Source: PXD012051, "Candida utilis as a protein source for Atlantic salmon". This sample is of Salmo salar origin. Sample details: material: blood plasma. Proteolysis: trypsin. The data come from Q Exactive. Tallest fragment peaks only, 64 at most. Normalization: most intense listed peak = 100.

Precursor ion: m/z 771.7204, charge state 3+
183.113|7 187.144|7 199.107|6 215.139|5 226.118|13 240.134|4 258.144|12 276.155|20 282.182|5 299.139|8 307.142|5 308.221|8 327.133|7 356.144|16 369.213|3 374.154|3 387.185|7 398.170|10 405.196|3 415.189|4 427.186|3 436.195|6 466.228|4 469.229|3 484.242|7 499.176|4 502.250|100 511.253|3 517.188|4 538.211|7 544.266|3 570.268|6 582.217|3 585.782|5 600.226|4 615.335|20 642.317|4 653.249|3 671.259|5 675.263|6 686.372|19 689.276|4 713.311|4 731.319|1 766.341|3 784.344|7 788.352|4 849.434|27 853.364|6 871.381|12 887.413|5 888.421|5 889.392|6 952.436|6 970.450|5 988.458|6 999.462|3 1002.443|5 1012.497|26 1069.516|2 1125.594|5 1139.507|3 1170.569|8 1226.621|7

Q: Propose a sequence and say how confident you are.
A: ASGN[+0.9840]GEATLSVVTLYYALPEEK [probable]

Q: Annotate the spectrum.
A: 187.14 int. TL-CO | 215.14 int. TL | 258.14 y2-H2O+ | 276.16 y2+ | 282.18 int. ALP | 299.14 int. YY-CO | 327.13 int. YY | 356.14 int. PEE | 387.19 y3-H2O+ | 398.17 int. YYA | 405.20 y3+ | 469.23 int. LPEE | 484.24 y4-H2O+ | 499.18 b6-H2O+ | 502.25 y4+ | 511.25 int. LYYA | 517.19 b6+ | 615.34 y5+ | 671.26 b8-H2O+ | 686.37 y6+ | 689.28 b8+ | 784.34 b9-H2O+ | 849.43 y7+ | 871.38 b10-H2O+ | 889.39 b10+ | 970.45 b11-H2O+ | 988.46 b11+ | 1012.50 y8+ | 1069.52 b12-H2O+ | 1170.57 b13-H2O+ | 1226.62 y10+

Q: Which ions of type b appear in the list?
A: b6, b8, b10 and b11.

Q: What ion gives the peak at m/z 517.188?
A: m/z 517.188 represents b6+, namely the first 6 residues (ASGNGE), charge 1+.

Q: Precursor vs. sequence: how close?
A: Theoretical m/z = 771.7214, thus error = -1.3 ppm.

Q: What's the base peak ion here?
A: m/z 502.250 is assigned as y4+, that is, the last 4 residues (PEEK), charge 1+.